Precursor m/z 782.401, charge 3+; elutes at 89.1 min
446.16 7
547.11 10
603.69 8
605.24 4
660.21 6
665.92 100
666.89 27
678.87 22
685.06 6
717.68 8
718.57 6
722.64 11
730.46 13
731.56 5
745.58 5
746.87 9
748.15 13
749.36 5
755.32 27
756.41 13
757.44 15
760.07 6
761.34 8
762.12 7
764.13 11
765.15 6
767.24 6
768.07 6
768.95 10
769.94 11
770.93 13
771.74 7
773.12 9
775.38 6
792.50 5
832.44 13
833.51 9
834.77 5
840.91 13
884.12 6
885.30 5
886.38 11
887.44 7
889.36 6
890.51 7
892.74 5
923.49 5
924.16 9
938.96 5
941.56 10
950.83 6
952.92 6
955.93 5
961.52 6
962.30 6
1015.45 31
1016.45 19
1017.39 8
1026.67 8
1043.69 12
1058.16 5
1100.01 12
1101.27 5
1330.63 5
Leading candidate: (cam)-LLC(cam)ESLLEPGC(cam)QLESLWIK (0.35) or none of these (0.65)
Precursor neutral mass: 2344.181 Da
Fragment assignments:
446.16  y3
660.21  b5
665.92  y11++
730.46  y12++
755.32  b6-H2O
756.41  b6-H2O iso1
757.44  y6-H2O
773.12  b6
775.38  y6
886.38  b7
887.44  b7 iso1
941.56  b16-H2O++
1015.45  b8
1043.69  b17++
1100.01  b18++
1330.63  y11

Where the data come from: Enzyme: trypsin. Ions fragmented via CID. The fragment scans are low resolution (about ±0.5 m/z).